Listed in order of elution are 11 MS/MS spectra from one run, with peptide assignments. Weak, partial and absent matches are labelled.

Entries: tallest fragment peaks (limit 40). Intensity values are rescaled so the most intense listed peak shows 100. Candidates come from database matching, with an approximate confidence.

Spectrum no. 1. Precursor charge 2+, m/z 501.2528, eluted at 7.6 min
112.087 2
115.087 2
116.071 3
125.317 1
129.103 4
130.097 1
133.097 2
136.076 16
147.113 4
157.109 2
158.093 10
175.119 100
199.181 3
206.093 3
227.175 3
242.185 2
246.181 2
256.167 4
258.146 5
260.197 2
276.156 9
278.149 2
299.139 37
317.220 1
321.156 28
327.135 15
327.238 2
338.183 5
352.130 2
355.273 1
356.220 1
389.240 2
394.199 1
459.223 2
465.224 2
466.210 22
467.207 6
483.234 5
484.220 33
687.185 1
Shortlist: unknown

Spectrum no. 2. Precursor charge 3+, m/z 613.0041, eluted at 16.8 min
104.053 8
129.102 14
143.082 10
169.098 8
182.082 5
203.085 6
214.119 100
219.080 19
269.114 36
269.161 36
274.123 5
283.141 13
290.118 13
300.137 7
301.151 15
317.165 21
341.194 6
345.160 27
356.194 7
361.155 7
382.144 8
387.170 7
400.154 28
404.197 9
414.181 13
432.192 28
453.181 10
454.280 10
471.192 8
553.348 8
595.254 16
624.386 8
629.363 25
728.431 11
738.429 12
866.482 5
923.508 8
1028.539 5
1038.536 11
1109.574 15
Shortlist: unknown

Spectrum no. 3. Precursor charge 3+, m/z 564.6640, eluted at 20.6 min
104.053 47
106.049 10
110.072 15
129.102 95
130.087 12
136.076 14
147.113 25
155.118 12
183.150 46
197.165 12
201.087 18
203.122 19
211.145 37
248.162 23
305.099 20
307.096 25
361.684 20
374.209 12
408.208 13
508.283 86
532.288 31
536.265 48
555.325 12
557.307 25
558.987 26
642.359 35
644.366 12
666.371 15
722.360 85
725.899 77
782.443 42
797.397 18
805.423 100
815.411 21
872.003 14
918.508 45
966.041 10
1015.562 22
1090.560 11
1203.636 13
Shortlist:
- KIYETALRENLITK (strong)
Mods: none
Elemental formula: C76H130N20O23
Calculated monoisotopic mass: 1690.9618 Da
Peak labels: 129.102 is y1-H2O, 130.087 is y1-NH3, 136.076 is Imm-Y, 147.113 is y1, 248.162 is y2, 558.987 is parent-NH3(3+), 644.366 is y11(2+), 666.371 is b11(2+), 725.899 is y12(2+), 782.443 is y13(2+)

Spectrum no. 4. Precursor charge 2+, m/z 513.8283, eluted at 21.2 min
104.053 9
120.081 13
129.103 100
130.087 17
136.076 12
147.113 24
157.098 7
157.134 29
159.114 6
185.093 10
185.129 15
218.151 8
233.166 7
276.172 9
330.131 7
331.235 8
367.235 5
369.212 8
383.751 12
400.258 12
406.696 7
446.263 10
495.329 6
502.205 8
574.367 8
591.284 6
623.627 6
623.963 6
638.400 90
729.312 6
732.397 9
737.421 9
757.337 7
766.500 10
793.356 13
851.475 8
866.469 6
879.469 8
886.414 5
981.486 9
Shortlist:
- LFKPVGIPR (weak)
Peak labels: 120.081 is Imm-F, 233.166 is a2, 367.235 is int. PVGI, 383.751 is y7(2+), 638.400 is y6, 766.500 is y7
Probable second peptide in the scan: IAPSVKDDDMDEYKDLAK [z=4] - 147.113 is y1, 185.129 is b2, 218.151 is y2, 331.235 is y3, 369.212 is b4, 446.263 is y4, 737.421 is y6, 981.486 is y8

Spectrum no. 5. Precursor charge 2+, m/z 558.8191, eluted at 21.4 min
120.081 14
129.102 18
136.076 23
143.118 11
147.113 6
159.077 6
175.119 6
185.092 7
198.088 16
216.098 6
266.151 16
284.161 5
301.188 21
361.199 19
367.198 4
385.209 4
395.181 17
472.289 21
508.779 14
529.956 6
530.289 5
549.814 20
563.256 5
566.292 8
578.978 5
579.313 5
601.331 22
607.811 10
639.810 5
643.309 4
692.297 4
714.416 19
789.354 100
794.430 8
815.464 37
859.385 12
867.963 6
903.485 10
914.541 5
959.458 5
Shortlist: no confident match
Seems to contain ions of: ASGIPESDWR [z=2] - 159.077 is b2, 175.119 is y1, 216.098 is b3, 361.199 is y2, 563.256 is y4, 692.297 is y5, 789.354 is y6, 959.458 is y8

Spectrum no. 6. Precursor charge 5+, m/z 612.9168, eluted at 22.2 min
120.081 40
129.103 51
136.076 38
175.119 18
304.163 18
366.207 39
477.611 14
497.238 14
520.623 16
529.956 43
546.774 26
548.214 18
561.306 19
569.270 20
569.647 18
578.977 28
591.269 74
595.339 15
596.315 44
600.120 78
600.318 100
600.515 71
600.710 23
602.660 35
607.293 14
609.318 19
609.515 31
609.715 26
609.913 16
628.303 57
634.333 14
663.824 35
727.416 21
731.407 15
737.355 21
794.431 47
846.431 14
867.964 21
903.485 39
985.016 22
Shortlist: no confident match

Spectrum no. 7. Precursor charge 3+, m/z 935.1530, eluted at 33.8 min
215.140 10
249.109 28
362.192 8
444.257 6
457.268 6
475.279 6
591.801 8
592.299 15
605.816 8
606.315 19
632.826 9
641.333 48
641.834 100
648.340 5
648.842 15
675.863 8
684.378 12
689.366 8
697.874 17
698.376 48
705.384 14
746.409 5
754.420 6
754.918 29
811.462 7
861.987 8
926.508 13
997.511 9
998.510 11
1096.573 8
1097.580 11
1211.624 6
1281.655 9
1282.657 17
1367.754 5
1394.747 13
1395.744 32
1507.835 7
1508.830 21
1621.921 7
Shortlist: unknown
Seems to contain ions of: VTSRPGQDGVVNAILLTE [z=2] - 249.109 is y2, 362.192 is y3, 444.257 is b4, 475.279 is y4, 997.511 is b10, 1096.573 is b11, 1281.655 is b13, 1394.747 is b14

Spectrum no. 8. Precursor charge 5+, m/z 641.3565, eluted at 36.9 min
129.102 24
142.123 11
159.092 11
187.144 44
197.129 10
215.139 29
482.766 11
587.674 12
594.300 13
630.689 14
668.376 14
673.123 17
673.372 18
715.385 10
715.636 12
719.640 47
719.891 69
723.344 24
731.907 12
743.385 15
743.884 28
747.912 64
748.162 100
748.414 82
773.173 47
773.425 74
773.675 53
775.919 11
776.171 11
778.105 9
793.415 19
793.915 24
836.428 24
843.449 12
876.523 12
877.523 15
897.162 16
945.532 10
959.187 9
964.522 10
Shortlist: none found

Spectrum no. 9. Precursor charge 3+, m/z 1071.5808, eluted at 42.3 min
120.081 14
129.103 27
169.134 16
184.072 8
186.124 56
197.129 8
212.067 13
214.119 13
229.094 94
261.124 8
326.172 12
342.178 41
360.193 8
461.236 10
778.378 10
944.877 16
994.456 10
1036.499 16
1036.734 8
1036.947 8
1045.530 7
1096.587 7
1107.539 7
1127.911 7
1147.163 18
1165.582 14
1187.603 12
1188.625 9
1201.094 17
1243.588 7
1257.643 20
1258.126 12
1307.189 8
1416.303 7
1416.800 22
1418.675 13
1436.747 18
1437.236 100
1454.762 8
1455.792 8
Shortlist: unassigned

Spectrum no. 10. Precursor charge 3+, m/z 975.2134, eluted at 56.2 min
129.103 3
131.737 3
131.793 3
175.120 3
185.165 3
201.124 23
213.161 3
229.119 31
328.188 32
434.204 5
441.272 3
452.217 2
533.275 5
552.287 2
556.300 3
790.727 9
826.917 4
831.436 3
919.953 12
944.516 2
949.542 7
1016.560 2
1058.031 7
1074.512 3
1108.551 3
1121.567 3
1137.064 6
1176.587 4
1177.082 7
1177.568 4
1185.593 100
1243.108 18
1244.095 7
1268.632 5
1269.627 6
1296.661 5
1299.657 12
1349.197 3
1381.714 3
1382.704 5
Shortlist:
- INEVTGLIKDIAEQTGLLALNASIEAAR (weak)
Peak labels: 175.120 is y1, 556.300 is y11-NH3(2+), 831.436 is y8, 944.516 is y9

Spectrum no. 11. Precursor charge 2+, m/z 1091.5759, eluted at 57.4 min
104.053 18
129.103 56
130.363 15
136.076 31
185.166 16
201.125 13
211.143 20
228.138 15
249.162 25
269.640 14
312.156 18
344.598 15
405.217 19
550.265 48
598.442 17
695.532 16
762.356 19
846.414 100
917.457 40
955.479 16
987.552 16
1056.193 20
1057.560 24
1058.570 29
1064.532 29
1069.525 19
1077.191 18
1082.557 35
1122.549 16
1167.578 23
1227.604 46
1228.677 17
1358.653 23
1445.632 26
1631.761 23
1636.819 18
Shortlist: unidentified

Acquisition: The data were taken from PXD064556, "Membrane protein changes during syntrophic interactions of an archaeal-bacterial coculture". The study's record names Nitratidesulfovibrio vulgaris str. Hildenborough and Methanococcus maripaludis S2. Sample conditions: treatment: monoculture; material: whole cells; medium: CCMA medium, anaerobic, 37 °C; time: stationary phase. Protein cleavage by trypsin. Instrument and fragmentation method: Orbitrap Exploris 480, HCD.